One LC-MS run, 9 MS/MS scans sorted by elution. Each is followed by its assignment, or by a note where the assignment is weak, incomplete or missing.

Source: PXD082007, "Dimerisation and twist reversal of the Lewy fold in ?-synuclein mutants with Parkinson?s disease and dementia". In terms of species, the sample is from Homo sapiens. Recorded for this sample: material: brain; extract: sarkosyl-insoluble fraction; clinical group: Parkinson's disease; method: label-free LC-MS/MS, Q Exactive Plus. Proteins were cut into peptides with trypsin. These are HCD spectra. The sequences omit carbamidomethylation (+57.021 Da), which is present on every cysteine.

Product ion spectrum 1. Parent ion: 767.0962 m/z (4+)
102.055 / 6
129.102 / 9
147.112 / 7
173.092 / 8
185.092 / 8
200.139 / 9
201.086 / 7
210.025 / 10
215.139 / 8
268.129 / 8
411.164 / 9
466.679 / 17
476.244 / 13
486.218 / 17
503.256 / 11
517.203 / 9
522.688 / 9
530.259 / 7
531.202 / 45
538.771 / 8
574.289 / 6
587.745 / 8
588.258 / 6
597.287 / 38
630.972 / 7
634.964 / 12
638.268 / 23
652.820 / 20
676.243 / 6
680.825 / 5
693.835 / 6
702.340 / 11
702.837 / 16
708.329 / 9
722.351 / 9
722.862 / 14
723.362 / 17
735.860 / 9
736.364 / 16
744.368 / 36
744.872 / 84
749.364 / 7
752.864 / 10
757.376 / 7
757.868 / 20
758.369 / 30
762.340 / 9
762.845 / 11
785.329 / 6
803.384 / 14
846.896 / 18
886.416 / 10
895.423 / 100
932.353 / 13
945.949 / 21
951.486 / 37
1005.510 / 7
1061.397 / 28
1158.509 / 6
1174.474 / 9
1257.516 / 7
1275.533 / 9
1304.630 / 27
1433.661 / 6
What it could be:
  M[+15.9949]EFHDQQELTPSTAEPSDQKEKESEK as its M+1 isotope (0.95)
Matched intensity: 57%; Backbone bonds with an ion: 13 of 25; Source protein: Microtubule-associated protein 2 (MAP2, P11137)
Ion assignments: 147.112 -> y1; 749.364 -> y6; 1005.510 -> y8; 503.256 -> y8^2; 1304.630 -> y11; 652.820 -> y11^2; 1433.661 -> y12; 752.864 -> y13^2; 803.384 -> y14^2; 846.896 -> y15^2; 895.423 -> y16^2; 597.287 -> y16^3; 945.949 -> y17^2; 630.972 -> y17^3; 676.243 -> b5; 932.353 -> b7; 466.679 -> b7^2; 1061.397 -> b8; 531.202 -> b8^2; 1174.474 -> b9; 587.745 -> b9^2; 1275.533 -> b10; 638.268 -> b10^2; 1158.509 -> b20^2; 129.102 -> y1-H2O; 173.092 -> y3-H2O^2; 708.329 -> y12-H2O^2; 886.416 -> y16-H2O^2; 522.688 -> b8-NH3^2; 1257.516 -> b10-H2O; 762.340 -> precursor-H2O^4; 185.092 -> int. PS; 201.086 -> int. AE; 215.139 -> int. LT; 486.218 -> int. PSTAE; 102.055 -> imm(E)

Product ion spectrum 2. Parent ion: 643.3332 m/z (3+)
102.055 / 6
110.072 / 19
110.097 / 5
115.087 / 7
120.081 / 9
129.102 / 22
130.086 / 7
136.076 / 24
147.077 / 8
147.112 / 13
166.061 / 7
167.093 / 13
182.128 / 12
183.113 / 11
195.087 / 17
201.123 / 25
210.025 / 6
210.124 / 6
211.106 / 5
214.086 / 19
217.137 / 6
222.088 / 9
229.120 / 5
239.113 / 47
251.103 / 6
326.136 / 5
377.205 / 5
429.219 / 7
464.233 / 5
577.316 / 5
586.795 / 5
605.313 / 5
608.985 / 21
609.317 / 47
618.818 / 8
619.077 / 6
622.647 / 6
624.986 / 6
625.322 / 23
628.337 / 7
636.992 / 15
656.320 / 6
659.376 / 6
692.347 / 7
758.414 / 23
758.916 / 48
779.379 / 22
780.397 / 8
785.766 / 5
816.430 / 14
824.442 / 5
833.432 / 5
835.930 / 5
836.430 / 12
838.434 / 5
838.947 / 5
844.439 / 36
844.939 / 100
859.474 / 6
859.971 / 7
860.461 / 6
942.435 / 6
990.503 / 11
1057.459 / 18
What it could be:
  THGDTRALELNQRLSSQ as its M+2 isotope (0.45)
Ion assignments: 147.077 -> y1; 758.414 -> y13^2; 844.439 -> y15^2; 608.985 -> y16^3; 239.113 -> b2; 835.930 -> y15-NH3^2; 838.434 -> b15-NH3^2; 636.992 -> precursor-NH3^3; 102.055 -> imm(E); 110.072 -> imm(H); 609.317 -> y16^3 13C; 758.916 -> y13^2 13C; 836.430 -> y15-NH3^2 13C; 844.939 -> y15^2 13C

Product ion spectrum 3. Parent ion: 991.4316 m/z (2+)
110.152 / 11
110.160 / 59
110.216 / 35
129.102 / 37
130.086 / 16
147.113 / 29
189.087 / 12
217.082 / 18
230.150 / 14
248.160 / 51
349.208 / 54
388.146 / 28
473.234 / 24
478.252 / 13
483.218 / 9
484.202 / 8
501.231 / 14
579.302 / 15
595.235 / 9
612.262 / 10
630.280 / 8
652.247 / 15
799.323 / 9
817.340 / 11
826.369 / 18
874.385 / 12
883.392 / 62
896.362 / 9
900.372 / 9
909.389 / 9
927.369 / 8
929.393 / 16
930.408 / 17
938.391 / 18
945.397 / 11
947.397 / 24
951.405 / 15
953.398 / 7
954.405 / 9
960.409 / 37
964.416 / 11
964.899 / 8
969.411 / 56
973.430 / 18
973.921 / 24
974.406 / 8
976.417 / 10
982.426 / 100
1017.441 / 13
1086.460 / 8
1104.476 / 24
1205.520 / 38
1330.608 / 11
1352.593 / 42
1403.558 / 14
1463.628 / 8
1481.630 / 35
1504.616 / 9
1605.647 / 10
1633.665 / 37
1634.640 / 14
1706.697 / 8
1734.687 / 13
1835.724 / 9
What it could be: no confident match

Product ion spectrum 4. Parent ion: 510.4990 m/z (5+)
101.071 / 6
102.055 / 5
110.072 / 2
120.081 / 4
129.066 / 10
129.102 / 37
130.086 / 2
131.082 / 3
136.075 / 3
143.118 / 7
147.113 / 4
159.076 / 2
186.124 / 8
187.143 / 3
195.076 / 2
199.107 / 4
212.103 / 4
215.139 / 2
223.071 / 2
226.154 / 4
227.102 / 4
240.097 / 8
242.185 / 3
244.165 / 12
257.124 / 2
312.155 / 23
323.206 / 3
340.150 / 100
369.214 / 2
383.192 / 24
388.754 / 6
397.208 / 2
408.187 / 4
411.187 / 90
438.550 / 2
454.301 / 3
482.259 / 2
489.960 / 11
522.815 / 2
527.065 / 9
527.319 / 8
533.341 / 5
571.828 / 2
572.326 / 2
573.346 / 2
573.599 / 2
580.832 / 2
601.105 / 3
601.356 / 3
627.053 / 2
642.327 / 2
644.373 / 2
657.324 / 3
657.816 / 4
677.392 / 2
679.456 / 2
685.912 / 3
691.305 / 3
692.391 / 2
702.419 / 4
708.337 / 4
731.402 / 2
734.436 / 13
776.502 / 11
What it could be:
  EQGKPEGIIKPPLQQQPPKPIPK as its M+1 isotope (0.90)
Matched intensity: 28%; Backbone bonds with an ion: 9 of 22; Source protein: Protein piccolo (PCLO, Q9Y6V0)
Ion assignments: 147.113 -> y1; 244.165 -> y2; 454.301 -> y4; 679.456 -> y6; 776.502 -> y7; 388.754 -> y7^2; 685.912 -> y12^2; 734.436 -> y13^2; 489.960 -> y13^3; 627.053 -> y17^3; 702.419 -> y19^3; 129.102 -> y1-H2O; 130.086 -> y1-NH3; 226.154 -> y2-H2O; 572.326 -> y10-NH3^2; 677.392 -> y12-NH3^2; 240.097 -> b2-H2O; 708.337 -> b7-H2O; 102.055 -> a1; 101.071 -> imm(Q)

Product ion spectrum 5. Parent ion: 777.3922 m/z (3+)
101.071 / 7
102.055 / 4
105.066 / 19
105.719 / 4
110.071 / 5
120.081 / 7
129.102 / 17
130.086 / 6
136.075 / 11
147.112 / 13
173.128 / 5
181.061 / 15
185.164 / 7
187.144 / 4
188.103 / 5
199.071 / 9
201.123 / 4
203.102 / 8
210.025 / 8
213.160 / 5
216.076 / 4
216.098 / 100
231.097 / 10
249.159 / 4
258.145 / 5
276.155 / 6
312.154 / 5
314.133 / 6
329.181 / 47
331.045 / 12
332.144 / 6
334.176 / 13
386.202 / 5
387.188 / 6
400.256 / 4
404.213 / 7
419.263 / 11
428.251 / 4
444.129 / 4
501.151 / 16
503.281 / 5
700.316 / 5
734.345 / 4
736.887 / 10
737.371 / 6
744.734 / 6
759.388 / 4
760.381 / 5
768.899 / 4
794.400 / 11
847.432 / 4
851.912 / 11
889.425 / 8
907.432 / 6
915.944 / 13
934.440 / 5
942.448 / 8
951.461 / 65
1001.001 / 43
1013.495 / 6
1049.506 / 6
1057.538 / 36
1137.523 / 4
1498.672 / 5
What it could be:
  SQLVAQDDSQRLVEQEVQEK as its M+1 isotope (0.99)
Matched intensity: 67%; Backbone bonds with an ion: 13 of 19; Source protein: Centrosome-associated protein CEP250 (CEP250, Q9BV73)
Ion assignments: 147.112 -> y1; 276.155 -> y2; 404.213 -> y3; 503.281 -> y4; 760.381 -> y6; 889.425 -> y7; 736.887 -> y12^2; 794.400 -> y13^2; 851.912 -> y14^2; 915.944 -> y15^2; 951.461 -> y16^2; 1001.001 -> y17^2; 1057.538 -> y18^2; 216.098 -> b2; 329.181 -> b3; 428.251 -> b4; 129.102 -> y1-H2O; 130.086 -> y1-NH3; 258.145 -> y2-H2O; 386.202 -> y3-H2O; 387.188 -> y3-NH3; 907.432 -> y15-NH3^2; 942.448 -> y16-H2O^2; 199.071 -> b2-NH3; 312.154 -> b3-NH3; 188.103 -> a2; 400.256 -> a4; 185.164 -> int. LV-CO; 213.160 -> int. LV; 101.071 -> imm(Q); 102.055 -> imm(E)

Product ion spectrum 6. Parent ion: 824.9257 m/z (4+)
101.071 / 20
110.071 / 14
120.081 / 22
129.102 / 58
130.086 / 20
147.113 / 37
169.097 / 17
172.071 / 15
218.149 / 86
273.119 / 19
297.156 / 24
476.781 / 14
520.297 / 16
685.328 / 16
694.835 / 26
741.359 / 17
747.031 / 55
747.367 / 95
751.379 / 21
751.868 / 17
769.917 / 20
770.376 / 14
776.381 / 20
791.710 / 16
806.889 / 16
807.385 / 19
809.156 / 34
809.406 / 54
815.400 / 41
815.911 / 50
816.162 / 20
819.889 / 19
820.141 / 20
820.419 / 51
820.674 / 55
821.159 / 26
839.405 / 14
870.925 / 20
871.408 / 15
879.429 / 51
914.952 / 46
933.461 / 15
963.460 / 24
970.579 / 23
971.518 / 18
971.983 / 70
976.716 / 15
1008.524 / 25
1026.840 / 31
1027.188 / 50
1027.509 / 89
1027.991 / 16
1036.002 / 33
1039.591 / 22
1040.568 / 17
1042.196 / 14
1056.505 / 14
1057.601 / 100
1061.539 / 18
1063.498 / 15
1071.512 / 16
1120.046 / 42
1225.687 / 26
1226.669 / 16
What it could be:
  NGTILRLTTSPAQNAQQLHERIQSSSMDAK as its M+1 isotope (0.90)
Matched intensity: 67%; Backbone bonds with an ion: 14 of 29; Source protein: Engulfment and cell motility protein 1 (ELMO1, Q92556)
Ion assignments: 147.113 -> y1; 218.149 -> y2; 694.835 -> y12^2; 751.379 -> y13^2; 815.400 -> y14^2; 879.429 -> y15^2; 914.952 -> y16^2; 971.983 -> y17^2; 1036.002 -> y18^2; 1071.512 -> y19^2; 1120.046 -> y20^2; 747.031 -> y20^3; 1008.524 -> y27^3; 1042.196 -> y28^3; 172.071 -> b2; 273.119 -> b3; 970.579 -> b9; 1057.601 -> b10; 1225.687 -> b12; 769.917 -> b15^2; 1026.840 -> b28^3; 129.102 -> y1-H2O; 130.086 -> y1-NH3; 806.889 -> y14-NH3^2; 870.925 -> y15-NH3^2; 963.460 -> y17-NH3^2; 476.781 -> b9-H2O^2; 1039.591 -> b10-H2O; 1040.568 -> b10-NH3; 520.297 -> b10-H2O^2; 820.419 -> precursor-NH3^4; 169.097 -> int. PA; 297.156 -> int. PAQ; 101.071 -> imm(Q); 110.071 -> imm(H); 747.367 -> y20^3 13C; 807.385 -> y14-NH3^2 13C; 820.674 -> precursor-NH3^4 13C

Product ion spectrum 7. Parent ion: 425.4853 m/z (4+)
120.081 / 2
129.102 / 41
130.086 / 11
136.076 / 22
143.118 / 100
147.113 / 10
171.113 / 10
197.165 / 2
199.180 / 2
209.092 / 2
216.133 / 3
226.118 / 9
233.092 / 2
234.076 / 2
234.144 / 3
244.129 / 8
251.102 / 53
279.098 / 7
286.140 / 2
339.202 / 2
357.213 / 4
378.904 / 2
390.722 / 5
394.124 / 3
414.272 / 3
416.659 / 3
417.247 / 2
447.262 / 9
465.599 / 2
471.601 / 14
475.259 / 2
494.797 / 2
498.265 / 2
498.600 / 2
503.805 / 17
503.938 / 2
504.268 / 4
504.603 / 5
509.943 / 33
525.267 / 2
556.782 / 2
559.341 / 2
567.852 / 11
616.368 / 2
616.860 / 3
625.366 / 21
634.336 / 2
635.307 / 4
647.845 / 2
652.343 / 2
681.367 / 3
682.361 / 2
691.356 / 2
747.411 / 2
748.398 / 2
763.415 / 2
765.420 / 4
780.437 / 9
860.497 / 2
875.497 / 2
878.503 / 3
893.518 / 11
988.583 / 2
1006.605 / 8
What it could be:
  GIDYDKLIVRFGSSK as its M+1 isotope (0.99)
Matched intensity: 85%; Backbone bonds with an ion: 11 of 14; Source protein: Tryptophan--tRNA ligase, cytoplasmic (WARS1, P23381)
Ion assignments: 147.113 -> y1; 234.144 -> y2; 525.267 -> y5; 681.367 -> y6; 780.437 -> y7; 390.722 -> y7^2; 893.518 -> y8; 447.262 -> y8^2; 1006.605 -> y9; 503.805 -> y9^2; 567.852 -> y10^2; 378.904 -> y10^3; 625.366 -> y11^2; 417.247 -> y11^3; 471.601 -> y12^3; 509.943 -> y13^3; 171.113 -> b2; 286.140 -> b3; 129.102 -> y1-H2O; 130.086 -> y1-NH3; 216.133 -> y2-H2O; 763.415 -> y7-NH3; 494.797 -> y9-H2O^2; 559.341 -> y10-NH3^2; 143.118 -> a2; 244.129 -> int. DK; 251.102 -> int. DY-CO; 279.098 -> int. DY; 357.213 -> int. DKL; 394.124 -> int. DYD; 120.081 -> imm(F); 136.076 -> imm(Y)

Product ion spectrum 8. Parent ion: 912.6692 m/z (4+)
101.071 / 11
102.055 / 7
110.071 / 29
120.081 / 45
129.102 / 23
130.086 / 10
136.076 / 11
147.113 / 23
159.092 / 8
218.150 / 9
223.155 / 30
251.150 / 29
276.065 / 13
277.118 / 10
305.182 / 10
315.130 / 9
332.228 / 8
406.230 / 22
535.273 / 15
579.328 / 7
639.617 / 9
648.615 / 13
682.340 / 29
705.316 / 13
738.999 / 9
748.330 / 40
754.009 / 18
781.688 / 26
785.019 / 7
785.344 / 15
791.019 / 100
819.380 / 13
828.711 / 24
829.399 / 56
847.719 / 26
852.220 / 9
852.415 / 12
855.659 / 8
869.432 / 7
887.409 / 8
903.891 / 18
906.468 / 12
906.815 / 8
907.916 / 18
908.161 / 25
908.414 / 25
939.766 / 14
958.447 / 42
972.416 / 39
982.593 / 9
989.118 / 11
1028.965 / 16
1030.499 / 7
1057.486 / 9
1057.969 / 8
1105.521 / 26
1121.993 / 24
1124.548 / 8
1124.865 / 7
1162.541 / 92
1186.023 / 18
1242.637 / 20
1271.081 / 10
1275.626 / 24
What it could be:
  CDMEDERVISTERGQHLGEQLGFEFFETSAK as its M+2 isotope (0.99)
Matched intensity: 73%; Backbone bonds with an ion: 16 of 30; Source protein: Ras-related protein Rab-3C (RAB3C, Q96E17)
Ion assignments: 147.113 -> y1; 218.150 -> y2; 305.182 -> y3; 406.230 -> y4; 535.273 -> y5; 682.340 -> y6; 958.447 -> y8; 1105.521 -> y9; 1162.541 -> y10; 1275.626 -> y11; 276.065 -> b2; 903.891 -> b15^2; 972.416 -> b16^2; 648.615 -> b16^3; 1028.965 -> b17^2; 705.316 -> b18^3; 1121.993 -> b19^2; 748.330 -> b19^3; 1186.023 -> b20^2; 791.019 -> b20^3; 828.711 -> b21^3; 1271.081 -> b22^2; 847.719 -> b22^3; 129.102 -> y1-H2O; 130.086 -> y1-NH3; 907.916 -> precursor-NH3^4; 223.155 -> int. HL-CO; 251.150 -> int. HL; 277.118 -> int. FE; 315.130 -> int. GEQ; 101.071 -> imm(Q); 102.055 -> imm(E); 110.071 -> imm(H); 120.081 -> imm(F); 908.161 -> precursor-NH3^4 13C; 908.414 -> precursor-NH3^4 13C2

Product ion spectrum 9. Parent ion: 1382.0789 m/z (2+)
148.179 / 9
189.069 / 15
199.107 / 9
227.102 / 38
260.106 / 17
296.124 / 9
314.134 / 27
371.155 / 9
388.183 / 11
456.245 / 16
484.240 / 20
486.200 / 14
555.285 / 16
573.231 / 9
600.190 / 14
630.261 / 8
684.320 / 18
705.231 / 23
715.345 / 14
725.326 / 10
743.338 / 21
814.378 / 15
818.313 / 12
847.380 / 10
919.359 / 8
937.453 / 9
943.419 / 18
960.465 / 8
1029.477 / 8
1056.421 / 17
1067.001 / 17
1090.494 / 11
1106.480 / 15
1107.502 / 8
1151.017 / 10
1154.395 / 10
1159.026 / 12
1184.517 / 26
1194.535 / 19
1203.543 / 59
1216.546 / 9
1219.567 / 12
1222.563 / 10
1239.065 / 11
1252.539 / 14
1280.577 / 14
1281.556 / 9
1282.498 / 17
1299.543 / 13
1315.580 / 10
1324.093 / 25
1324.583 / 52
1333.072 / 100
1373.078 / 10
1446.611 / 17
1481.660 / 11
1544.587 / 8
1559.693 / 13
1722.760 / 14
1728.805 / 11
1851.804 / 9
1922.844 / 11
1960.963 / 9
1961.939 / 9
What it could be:
  MGAPESGLAEYLFDKHTLGDS[+79.9663]DNES (0.95)
Precursor mass error: +0.5 ppm; Matched intensity: 63%; Backbone bonds with an ion: 14 of 24; Source protein: Ferritin heavy chain (FTH1, P02794)
Ion assignments: 1154.395 -> y10; 1282.498 -> y11; 1544.587 -> y13; 1252.539 -> y22^2; 189.069 -> b2; 260.106 -> b3; 486.200 -> b5; 573.231 -> b6; 630.261 -> b7; 743.338 -> b8; 814.378 -> b9; 943.419 -> b10; 1106.480 -> b11; 1219.567 -> b12; 1481.660 -> b14; 1960.963 -> b18; 1067.001 -> b20^2; 705.231 -> y7-H3PO4; 818.313 -> y8-H3PO4; 919.359 -> y9-H3PO4; 1056.421 -> y10-H3PO4; 1184.517 -> y11-H3PO4; 1299.543 -> y12-H3PO4; 1446.611 -> y13-H3PO4; 1559.693 -> y14-H3PO4; 1722.760 -> y15-H3PO4; 1851.804 -> y16-H3PO4; 1922.844 -> y17-H3PO4; 1090.494 -> y20-H3PO4^2; 1203.543 -> y22-H3PO4^2; 1239.065 -> y23-H3PO4^2; 725.326 -> b8-H2O; 1728.805 -> b16-H2O; 1159.026 -> b22-H3PO4^2; 1280.577 -> b24-H3PO4^2; 715.345 -> a8; 1373.078 -> precursor-H2O^2; 199.107 -> int. PE-CO; 227.102 -> int. PE; 296.124 -> int. PES-H2O; 314.134 -> int. PES; 371.155 -> int. PESG; 484.240 -> int. PESGL